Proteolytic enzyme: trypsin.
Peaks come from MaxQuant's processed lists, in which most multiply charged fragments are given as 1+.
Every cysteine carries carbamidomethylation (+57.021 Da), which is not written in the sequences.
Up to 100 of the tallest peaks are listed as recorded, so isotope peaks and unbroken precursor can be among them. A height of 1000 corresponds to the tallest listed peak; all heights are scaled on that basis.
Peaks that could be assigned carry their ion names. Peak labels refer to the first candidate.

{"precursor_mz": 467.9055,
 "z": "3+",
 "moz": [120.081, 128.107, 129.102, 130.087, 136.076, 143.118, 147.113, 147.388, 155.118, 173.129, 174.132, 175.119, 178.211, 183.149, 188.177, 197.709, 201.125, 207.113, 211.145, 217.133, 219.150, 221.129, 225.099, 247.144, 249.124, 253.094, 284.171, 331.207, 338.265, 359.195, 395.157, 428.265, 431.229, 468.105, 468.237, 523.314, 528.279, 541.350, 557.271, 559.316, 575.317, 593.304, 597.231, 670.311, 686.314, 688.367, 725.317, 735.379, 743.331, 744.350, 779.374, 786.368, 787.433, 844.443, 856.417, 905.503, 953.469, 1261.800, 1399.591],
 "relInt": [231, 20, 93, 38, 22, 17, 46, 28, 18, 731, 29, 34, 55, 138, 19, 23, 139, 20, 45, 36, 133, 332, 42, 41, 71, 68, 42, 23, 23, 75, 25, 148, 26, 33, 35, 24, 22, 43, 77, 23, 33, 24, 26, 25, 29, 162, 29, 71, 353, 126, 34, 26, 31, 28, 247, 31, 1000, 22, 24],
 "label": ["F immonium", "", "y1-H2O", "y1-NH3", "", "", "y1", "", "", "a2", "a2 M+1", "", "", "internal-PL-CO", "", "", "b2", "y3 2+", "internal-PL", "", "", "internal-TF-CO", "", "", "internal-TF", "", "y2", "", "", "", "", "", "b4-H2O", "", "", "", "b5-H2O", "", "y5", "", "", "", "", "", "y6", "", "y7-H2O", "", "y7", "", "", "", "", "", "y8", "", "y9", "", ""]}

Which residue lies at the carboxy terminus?
Lysine (K).

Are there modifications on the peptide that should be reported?
None.

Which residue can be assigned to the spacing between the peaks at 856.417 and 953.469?
The spacing comes out at 97.052. That corresponds to proline (P), residue mass 97.053.

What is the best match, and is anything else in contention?
TVTFPLGEGSEHK
Reliability: 0.99

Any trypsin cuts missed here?
There are none.

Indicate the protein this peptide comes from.
peptidylprolyl isomerase (LOC118269798, A0A2H1W3B0, Spodoptera frugiperda), residues 173 to 185; number of other genes with the same peptide: 1.

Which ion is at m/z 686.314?
You are looking at y6 at m/z 686.314, which corresponds to the last 6 residues (EGSEHK), charge 1+.

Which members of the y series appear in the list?
y1, y2, y3, y5, y6, y7, y8 and y9.